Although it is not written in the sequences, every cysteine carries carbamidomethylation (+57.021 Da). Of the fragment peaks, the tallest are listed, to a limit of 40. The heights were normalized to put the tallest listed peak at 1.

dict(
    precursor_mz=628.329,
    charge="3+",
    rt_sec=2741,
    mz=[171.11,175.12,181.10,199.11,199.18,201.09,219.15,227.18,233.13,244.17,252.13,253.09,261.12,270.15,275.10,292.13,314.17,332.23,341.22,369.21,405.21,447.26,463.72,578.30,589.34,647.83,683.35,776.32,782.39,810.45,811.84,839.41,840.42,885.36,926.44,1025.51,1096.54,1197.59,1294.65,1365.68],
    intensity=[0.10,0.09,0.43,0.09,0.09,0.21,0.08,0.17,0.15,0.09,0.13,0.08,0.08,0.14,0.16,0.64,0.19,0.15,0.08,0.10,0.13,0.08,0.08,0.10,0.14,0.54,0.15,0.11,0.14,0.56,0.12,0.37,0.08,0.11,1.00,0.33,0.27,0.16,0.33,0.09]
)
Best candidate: YQILAPTAVAGGFM(ox)DGKK
Probability correct: 0.99
Mods: oxidation on M14
Elemental formula: C85H135N21O25S
Share of listed intensity explained: 68%
Backbone bonds with an ion: 10 of 17
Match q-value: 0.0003
Stretches of unproven order: Y1-Q2, A10-M14, G16-K18
Peak labels: 332.23 is y_3, 447.26 is y_4, 926.44 is y_9, 463.72 is y_9++, 1025.51 is y_10, 1096.54 is y_11, 1197.59 is y_12, 1294.65 is y_13, 647.83 is y_13++, 1365.68 is y_14, 683.35 is y_14++, 292.13 is b_2, 405.21 is b_3, 589.34 is b_5, 275.10 is b_2-NH3, 171.11 is internal AV, 181.10 is internal PT-H2O, 199.11 is internal PT, 199.18 is internal IL-CO, 227.18 is internal IL, 252.13 is internal APT-H2O, 270.15 is internal APT, 369.21 is internal PTAV

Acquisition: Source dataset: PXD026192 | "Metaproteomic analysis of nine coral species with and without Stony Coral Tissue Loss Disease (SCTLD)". Proteins were proteolysed with trypsin. For these measurements the instrument was Orbitrap Fusion Lumos.